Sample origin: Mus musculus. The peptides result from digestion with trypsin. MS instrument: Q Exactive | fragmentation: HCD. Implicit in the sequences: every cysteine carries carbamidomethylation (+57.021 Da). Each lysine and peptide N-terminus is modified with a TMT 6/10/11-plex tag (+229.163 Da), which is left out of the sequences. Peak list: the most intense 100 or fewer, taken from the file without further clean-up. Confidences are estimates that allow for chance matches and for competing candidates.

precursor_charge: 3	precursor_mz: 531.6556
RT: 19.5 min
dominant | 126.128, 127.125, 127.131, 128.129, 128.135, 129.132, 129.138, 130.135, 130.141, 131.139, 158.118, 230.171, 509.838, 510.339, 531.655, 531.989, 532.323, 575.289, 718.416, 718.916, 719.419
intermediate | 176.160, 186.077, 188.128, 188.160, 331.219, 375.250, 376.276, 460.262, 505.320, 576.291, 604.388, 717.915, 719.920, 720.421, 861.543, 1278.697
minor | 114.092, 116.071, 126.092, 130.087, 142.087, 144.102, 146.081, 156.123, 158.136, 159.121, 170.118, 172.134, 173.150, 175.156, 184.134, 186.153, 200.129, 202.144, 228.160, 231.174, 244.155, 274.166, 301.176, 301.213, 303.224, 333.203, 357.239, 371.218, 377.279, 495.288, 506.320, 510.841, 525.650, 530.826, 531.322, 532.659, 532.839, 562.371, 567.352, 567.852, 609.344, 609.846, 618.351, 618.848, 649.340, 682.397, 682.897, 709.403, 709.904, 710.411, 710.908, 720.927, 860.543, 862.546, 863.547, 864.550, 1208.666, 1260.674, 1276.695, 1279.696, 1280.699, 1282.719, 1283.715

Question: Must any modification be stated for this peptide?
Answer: No reportable modification.

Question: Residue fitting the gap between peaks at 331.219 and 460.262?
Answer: The difference is 129.043, which corresponds to glutamate (E), residue mass 129.043.

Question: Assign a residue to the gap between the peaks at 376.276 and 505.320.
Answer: The two peaks differ by 129.044; this matches glutamate (E), residue mass 129.043.

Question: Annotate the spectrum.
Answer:
m/z 376.28: y1 +K
m/z 505.32: y2 +E
m/z 604.39: y3 +V
m/z 509.84: y5^2 +GK
m/z 567.35: y6^2 +D
m/z 331.22: b1 +T
m/z 460.26: b2 +E
m/z 575.29: b3 +D
m/z 495.29: b5^2 +GK
m/z 609.34: b7^2 +VE
m/z 244.16: y2-H2O^2
m/z 303.22: a1
m/z 525.65: parent-H2O^3
m/z 531.66: parent^3
m/z 230.17: whole tag
m/z 126.13: tag reporter
m/z 127.13: tag reporter
m/z 127.13: tag reporter
m/z 128.13: tag reporter
m/z 128.14: tag reporter
m/z 129.13: tag reporter
m/z 129.14: tag reporter
m/z 130.14: tag reporter
m/z 130.14: tag reporter
m/z 131.14: tag reporter
m/z 231.17: whole tag 13C
m/z 377.28: y1 13C
m/z 506.32: y2 13C
m/z 510.34: y5^2 13C
m/z 510.84: y5^2 13C2
m/z 531.99: parent^3 13C
m/z 532.32: parent^3 13C2
m/z 532.66: parent^3 13C3
m/z 567.85: y6^2 13C
m/z 576.29: b3 13C
m/z 609.85: b7^2 13C

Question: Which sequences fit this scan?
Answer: TEDGKVEK (firm, 99%)

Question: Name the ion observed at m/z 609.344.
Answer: m/z 609.344 is assigned as b7^2, that is, the first 7 residues (TEDGKVE), charge 2+.

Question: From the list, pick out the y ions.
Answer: y1, y2, y3, y5 and y6.